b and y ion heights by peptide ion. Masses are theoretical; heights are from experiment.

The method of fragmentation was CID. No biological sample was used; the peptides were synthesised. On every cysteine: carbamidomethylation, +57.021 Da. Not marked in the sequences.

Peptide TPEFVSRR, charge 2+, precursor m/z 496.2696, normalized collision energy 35
m/z 175.119, Int. 50 (y1) / m/z 199.108, Int. 12 (b2) /
m/z 259.164, Int. 3 (y4++) / m/z 328.150, Int. 17 (b3) /
m/z 331.220, Int. 4 (y2) / m/z 332.698, Int. 100 (y5++) /
m/z 397.219, Int. 54 (y6++) / m/z 409.214, Int. 4 (b7++) /
m/z 418.252, Int. 15 (y3) / m/z 445.746, Int. 58 (y7++) /
m/z 475.219, Int. 25 (b4) / m/z 517.320, Int. 11 (y4) /
m/z 574.287, Int. 5 (b5) / m/z 661.319, Int. 1 (b6) /
m/z 664.389, Int. 20 (y5) / m/z 793.432, Int. 9 (y6) /
m/z 817.420, Int. 48 (b7) / m/z 890.484, Int. 1 (y7)

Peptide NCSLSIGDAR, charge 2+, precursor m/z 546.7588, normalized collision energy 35
m/z 175.119, Int. 35 (y1) / m/z 246.156, Int. 45 (y2) /
m/z 266.148, Int. 2 (y5++) / m/z 275.081, Int. 45 (b2) /
m/z 361.183, Int. 12 (y3) / m/z 362.113, Int. 22 (b3) /
m/z 366.206, Int. 2 (y7++) / m/z 418.204, Int. 69 (y4) /
m/z 475.197, Int. 29 (b4) / m/z 489.737, Int. 37 (y9++) /
m/z 531.289, Int. 48 (y5) / m/z 562.229, Int. 7 (b5) /
m/z 618.321, Int. 100 (y6) / m/z 675.313, Int. 11 (b6) /
m/z 731.405, Int. 76 (y7) / m/z 732.334, Int. 22 (b7) /
m/z 818.437, Int. 76 (y8) / m/z 847.361, Int. 30 (b8) /
m/z 918.399, Int. 4 (b9) / m/z 978.467, Int. 1 (y9)

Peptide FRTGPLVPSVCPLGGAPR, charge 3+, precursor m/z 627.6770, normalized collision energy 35
m/z 200.619, Int. 1 (y4++) / m/z 203.116, Int. 1 (b3++) /
m/z 229.130, Int. 1 (y5++) / m/z 272.172, Int. 2 (y2) /
m/z 280.153, Int. 1 (b5++) / m/z 304.177, Int. 1 (b2) /
m/z 334.198, Int. 8 (y7++) / m/z 336.695, Int. 1 (b6++) /
m/z 343.209, Int. 1 (y3) / m/z 386.229, Int. 5 (b7++) /
m/z 400.230, Int. 4 (y4) / m/z 405.224, Int. 1 (b3) /
m/z 414.213, Int. 8 (y8++) / m/z 434.756, Int. 2 (b8++) /
m/z 457.252, Int. 8 (y5) / m/z 462.246, Int. 1 (b4) /
m/z 463.747, Int. 3 (y9++) / m/z 478.272, Int. 2 (b9++) /
m/z 507.263, Int. 1 (y10++) / m/z 527.806, Int. 9 (b10++) /
m/z 555.790, Int. 100 (y11++) / m/z 559.299, Int. 2 (b5) /
m/z 570.336, Int. 4 (y6) / m/z 605.324, Int. 3 (y12++) /
m/z 607.821, Int. 35 (b11++) / m/z 656.348, Int. 1 (b12++) /
m/z 667.389, Int. 24 (y7) / m/z 672.383, Int. 5 (b6) /
m/z 710.392, Int. 1 (y14++) / m/z 712.890, Int. 7 (b13++) /
m/z 741.400, Int. 5 (b14++) / m/z 769.911, Int. 2 (b15++) /
m/z 771.451, Int. 47 (b7) / m/z 805.430, Int. 5 (b16++) /
m/z 827.419, Int. 12 (y8) / m/z 853.956, Int. 1 (b17++) /
m/z 867.478, Int. 1 (y17++) / m/z 868.504, Int. 1 (b8) /
m/z 926.488, Int. 2 (y9) / m/z 955.536, Int. 1 (b9) /
m/z 1013.520, Int. 1 (y10) / m/z 1054.604, Int. 3 (b10) /
m/z 1110.572, Int. 8 (y11) / m/z 1209.641, Int. 1 (y12) /
m/z 1214.635, Int. 2 (b11) / m/z 1322.725, Int. 1 (y13)